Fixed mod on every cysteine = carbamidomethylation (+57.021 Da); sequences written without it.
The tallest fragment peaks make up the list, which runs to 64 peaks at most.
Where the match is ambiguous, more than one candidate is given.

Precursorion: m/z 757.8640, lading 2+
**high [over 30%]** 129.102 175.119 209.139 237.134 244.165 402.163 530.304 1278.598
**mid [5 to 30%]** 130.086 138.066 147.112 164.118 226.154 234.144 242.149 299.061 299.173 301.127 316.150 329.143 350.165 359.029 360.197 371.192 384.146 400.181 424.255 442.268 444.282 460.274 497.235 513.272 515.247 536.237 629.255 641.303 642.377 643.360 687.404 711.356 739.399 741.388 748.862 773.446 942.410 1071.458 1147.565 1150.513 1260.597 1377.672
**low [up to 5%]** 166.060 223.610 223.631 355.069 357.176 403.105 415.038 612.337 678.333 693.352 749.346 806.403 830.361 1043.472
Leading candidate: HVMTSDRDEPLSK [very strong]
Formula: C62H103N19O23S
Calculated monoisotopic mass: 1513.7195 Da
Share of listed intensity explained: 45%
Cleavages seen: 7 of 12
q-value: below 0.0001
Protein's organism: Mus musculus
Order not shown by the fragments: T4-D8, P10-L11
Interpreted peaks: y1-H2O (129.102); y1-NH3 (130.086); y1 (147.112); a2 (209.139); y2 (234.144); b2 (237.134); b3-H2O (350.165); y4 (444.282); y9-NH3++ (515.247); b9++ (536.237); b11++ (641.303); precursor-H2O++ (748.862); precursor-NH3++ (749.346); b8 (942.410); b9 (1071.458); y10 (1147.565); b10-H2O (1150.513); y11-H2O (1260.597); y11 (1278.598); y12 (1377.672)

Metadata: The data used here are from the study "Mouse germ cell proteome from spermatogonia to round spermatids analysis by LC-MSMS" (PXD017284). The analysed material came from Mus musculus. Sample conditions: material: male germ cells; time: round spermatids; fraction: fraction 1. The digest was prepared with trypsin. Data were collected with HCD fragmentation on Q Exactive HF.